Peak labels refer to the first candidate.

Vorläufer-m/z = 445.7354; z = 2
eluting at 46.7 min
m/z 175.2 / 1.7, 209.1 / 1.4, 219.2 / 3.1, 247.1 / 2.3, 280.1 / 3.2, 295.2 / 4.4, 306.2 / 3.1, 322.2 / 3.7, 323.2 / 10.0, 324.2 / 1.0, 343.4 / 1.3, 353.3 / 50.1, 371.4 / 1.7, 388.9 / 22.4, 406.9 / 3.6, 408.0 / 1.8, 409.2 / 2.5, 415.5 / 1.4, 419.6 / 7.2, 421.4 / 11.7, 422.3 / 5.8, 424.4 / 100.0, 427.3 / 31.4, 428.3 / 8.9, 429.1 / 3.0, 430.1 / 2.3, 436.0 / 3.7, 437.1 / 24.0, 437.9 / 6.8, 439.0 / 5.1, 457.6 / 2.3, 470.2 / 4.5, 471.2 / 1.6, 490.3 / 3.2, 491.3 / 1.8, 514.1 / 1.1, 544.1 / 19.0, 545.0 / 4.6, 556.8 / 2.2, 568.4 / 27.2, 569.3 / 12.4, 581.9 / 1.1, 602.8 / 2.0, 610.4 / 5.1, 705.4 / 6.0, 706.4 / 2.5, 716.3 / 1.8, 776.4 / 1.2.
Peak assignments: y1 +R (175.2), y2 +F (322.2), y3 +V (421.4), y4 +F (568.4), y5 +H (705.4), y5++ (353.3), y6++ +A (388.9), b3 +[Carbamyl]-AAH (323.2), b4 +F (470.2), b5 +V (569.3), a3 (295.2), b4 iso1 (471.2), y5 iso1 (706.4)
Likeliest peptide: [Carbamyl]-AAHFVFR - 0.85; anything else - 0.15
Mass error: +0.4 ppm; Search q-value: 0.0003; Taxon: Mus musculus

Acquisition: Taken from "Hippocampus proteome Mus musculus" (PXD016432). This one is from Mus musculus. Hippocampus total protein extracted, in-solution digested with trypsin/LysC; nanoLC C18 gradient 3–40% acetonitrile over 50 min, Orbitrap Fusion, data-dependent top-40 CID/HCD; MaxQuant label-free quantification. The peptides result from digestion with trypsin. Instrument: Orbitrap Fusion ETD; fragmentation: CID. Low-resolution MS/MS; allow 0.5 m/z on fragment masses.